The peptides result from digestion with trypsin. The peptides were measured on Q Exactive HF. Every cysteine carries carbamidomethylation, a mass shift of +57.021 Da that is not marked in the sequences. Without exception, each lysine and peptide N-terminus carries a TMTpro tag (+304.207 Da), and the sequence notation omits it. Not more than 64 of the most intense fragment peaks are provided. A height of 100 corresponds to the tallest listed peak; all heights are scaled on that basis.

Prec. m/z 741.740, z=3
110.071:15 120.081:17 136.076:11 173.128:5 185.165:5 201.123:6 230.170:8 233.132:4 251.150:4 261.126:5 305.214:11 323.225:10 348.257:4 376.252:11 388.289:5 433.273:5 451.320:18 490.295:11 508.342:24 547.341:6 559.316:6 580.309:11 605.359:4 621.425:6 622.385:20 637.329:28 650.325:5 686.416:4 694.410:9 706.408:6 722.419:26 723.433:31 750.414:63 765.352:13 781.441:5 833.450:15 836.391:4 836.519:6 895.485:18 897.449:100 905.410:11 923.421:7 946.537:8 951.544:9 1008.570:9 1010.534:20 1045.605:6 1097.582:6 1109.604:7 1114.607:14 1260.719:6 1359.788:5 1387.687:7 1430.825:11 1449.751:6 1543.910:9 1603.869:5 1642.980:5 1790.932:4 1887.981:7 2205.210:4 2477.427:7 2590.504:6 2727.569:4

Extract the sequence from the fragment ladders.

Precursor at m/z 741.740 and 3+, hence neutral mass 2222.198 Da.

y ladder, read from the C-terminal end, beginning with water plus a proton (19.018):
y1 451.320: +432.302 = K(+304.21)
y2 508.342: +57.022 = G
y3 622.385: +114.043 = N
y4 723.433: +101.048 = T
y5 836.519: +113.086 = L/I
y6 951.544: +115.025 = D
y7 1114.607: +163.063 = Y
y? 1790.932: +676.325 = a gap (residues unknown)
Whole peptide (MH+) minus the last y ion: 432.27 = a gap that could be Q, or A + G, after taking off the terminal +304.21

From a start of one proton (1.007), the b ions read from the N-terminal end:
b? 433.273: +432.266 = a gap that could be Q, or A + G, after taking off the terminal +304.21
b? 580.309: +147.036 = M(+15.99)
b? 637.329: +57.020 = G
b? 750.414: +113.085 = L/I
b? 897.449: +147.035 = M(+15.99)
b? 1010.534: +113.085 = L/I
b? 1109.604: +99.070 = V
b? 1387.687: +278.083 = a gap that could be D + Y, or M + M(+15.99)

The steps fix [432.266 Da]M(+15.99)GLM(+15.99)LVYDLTNGK, where a mass stands for residues that they leave open. L = Leu or Ile.

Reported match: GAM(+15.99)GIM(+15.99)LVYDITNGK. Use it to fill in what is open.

- (+304.21)-GA: calculated 432.266, observed 432.266
Whole peptide: calculated 2222.194 Da, measured 2222.198.

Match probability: 99%
Annotation: 136.076 (immonium Y); 233.132 (int(IM(+15.99)-CO)); 261.126 (int(IM(+15.99))); 305.214 (intact tag); 433.273 (b2); 451.320 (y1); 508.342 (y2); 580.309 (b3); 605.359 (y3-NH3); 622.385 (y3); 637.329 (b4); 686.416 (b5-CH4SO); 706.408 (y4-NH3); 722.419 (a5); 723.433 (y4); 750.414 (b5); 833.450 (b6-CH4SO); 836.519 (y5); 897.449 (b6); 946.537 (b7-CH4SO); 951.544 (y6); 1010.534 (b7); 1045.605 (b8-CH4SO); 1097.582 (y7-NH3); 1109.604 (b8); 1114.607 (y7); 1387.687 (b10); 1790.932 (y13)